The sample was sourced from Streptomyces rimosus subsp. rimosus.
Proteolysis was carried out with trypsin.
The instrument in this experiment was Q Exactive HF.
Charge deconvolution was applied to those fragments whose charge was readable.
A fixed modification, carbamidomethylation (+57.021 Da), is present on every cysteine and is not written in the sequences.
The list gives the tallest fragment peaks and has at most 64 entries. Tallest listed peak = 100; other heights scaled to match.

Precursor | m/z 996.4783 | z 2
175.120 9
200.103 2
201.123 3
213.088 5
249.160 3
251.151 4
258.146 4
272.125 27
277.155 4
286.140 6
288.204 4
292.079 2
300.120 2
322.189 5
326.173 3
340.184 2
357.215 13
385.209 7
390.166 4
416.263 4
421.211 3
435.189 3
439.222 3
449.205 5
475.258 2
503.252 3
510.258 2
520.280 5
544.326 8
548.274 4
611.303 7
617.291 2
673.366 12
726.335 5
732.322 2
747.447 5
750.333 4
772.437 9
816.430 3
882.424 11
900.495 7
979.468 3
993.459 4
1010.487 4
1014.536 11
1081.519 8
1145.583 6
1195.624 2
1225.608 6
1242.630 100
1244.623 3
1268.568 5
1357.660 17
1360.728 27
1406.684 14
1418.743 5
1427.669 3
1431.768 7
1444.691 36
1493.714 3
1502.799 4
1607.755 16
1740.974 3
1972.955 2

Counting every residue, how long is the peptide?
Its length is 17 residues.

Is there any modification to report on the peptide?
The answer is no.

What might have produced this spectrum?
VGDLYSDPMNQVEQQLR
Assignment confidence: 0.99

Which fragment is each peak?
y1+ at 175.120, int(DP) at 213.088, int(LY-CO) at 249.160, b3+ at 272.125, int(LY) at 277.155, int(GDL) at 286.140, y2+ at 288.204, int(SDP) at 300.120, a4+ at 357.215, b4+ at 385.209, y3+ at 416.263, int(GDLY) at 449.205, a5+ at 520.280, y4+ at 544.326, b5+ at 548.274, b6-H2O+ at 617.291, y5+ at 673.366, b7-H2O+ at 732.322, b7+ at 750.333, y6+ at 772.437, y7+ at 900.495, y8+ at 1014.536, y9+ at 1145.583, y10-NH3+ at 1225.608, y10+ at 1242.630, y11+ at 1357.660, y12-NH3+ at 1427.669, y12+ at 1444.691, y13+ at 1607.755